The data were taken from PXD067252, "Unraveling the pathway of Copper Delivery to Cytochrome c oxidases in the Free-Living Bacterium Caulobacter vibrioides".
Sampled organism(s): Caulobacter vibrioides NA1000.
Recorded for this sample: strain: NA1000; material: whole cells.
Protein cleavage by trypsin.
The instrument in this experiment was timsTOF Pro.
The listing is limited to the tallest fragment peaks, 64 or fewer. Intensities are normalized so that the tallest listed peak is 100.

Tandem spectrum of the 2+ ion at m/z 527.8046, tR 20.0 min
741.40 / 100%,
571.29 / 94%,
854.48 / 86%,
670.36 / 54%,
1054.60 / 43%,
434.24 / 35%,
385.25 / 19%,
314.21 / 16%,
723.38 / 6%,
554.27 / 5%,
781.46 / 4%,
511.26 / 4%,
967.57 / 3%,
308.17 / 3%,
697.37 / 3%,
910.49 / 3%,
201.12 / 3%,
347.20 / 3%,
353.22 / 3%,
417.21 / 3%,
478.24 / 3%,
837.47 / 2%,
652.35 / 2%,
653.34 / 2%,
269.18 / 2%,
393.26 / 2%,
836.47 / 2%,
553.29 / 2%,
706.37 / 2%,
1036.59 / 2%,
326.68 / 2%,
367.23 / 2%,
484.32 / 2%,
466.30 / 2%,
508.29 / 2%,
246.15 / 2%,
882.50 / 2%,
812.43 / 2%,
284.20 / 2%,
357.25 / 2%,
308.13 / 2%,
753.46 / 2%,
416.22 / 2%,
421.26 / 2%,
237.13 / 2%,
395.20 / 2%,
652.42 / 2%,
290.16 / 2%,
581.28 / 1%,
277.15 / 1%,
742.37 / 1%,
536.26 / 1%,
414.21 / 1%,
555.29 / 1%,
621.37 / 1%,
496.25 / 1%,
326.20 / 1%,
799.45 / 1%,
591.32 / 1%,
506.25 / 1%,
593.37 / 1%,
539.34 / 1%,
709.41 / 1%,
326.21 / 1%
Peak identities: 246.15 y(2); 347.20 y(3); 434.24 y(4); 571.29 y(5); 670.36 y(6); 741.40 y(7); 854.48 y(8); 967.57 y(9); 201.12 b(2); 314.21 b(3); 385.25 b(4); 621.37 b(6); 416.22 y(4)-H2O; 417.21 y(4)-NH3; 553.29 y(5)-H2O; 554.27 y(5)-NH3; 277.15 y(5)-H2O++; 652.35 y(6)-H2O; 653.34 y(6)-NH3; 326.68 y(6)-H2O++; 723.38 y(7)-H2O; 836.47 y(8)-H2O; 367.23 b(4)-H2O; 466.30 b(5)-H2O; 357.25 a(4); 593.37 a(6); 1054.60 precursor; 237.13 int. VH; 284.20 int. IAV; 308.17 int. AVH; 395.20 int. AVHS; 421.26 int. IAVH
Assignment: SIIAVHSTAR
Confidence: near certain
Precursor mass error: +1.5 ppm; Bond coverage: 8 of 9; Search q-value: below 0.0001; Protein match: Glutamate dehydrogenase/leucine dehydrogenase (CCNA_02164, A0A0H3CBC2); Protein positions: 27-36; Protein's organism: Caulobacter vibrioides; Residues the ladder does not order: A9-R10